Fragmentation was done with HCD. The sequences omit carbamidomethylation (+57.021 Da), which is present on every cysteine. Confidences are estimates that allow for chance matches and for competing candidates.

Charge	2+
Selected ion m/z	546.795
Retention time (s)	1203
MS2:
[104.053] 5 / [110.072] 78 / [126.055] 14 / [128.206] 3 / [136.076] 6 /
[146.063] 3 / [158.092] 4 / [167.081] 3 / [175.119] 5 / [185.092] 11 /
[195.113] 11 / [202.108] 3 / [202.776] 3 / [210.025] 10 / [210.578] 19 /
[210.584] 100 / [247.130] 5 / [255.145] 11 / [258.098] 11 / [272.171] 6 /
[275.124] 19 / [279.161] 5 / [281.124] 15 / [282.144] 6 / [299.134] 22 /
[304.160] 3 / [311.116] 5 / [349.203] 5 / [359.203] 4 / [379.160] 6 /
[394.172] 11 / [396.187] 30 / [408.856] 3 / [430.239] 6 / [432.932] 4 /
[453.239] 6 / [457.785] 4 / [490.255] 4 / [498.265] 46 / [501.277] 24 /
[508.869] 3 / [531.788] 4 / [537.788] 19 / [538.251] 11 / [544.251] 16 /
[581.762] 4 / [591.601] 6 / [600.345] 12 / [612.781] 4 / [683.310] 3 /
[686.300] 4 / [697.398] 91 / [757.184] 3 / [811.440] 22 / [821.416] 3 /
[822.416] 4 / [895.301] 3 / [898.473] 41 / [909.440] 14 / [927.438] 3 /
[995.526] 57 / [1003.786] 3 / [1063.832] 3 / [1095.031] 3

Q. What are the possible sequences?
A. PPSNPVAASPR
Probability: 99%
Also possible: none

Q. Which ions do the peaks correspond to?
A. 158.092 is y1-NH3 | 167.081 is PS-H2O internal | 175.119 is y1 | 185.092 is PS internal | 195.113 is b2 | 255.145 is y2-NH3 | 272.171 is y2 | 281.124 is PSN-H2O internal | 282.144 is b3 | 299.134 is PSN internal | 349.203 is y7 2+ | 359.203 is y3 | 379.160 is b4-NH3 | 396.187 is b4 | 430.239 is y4 | 498.265 is y10 2+ | 501.277 is y5 | 537.788 is precursor-H2O 2+ | 600.345 is y6 | 697.398 is y7 | 811.440 is y8 | 821.416 is b9 | 898.473 is y9 | 995.526 is y10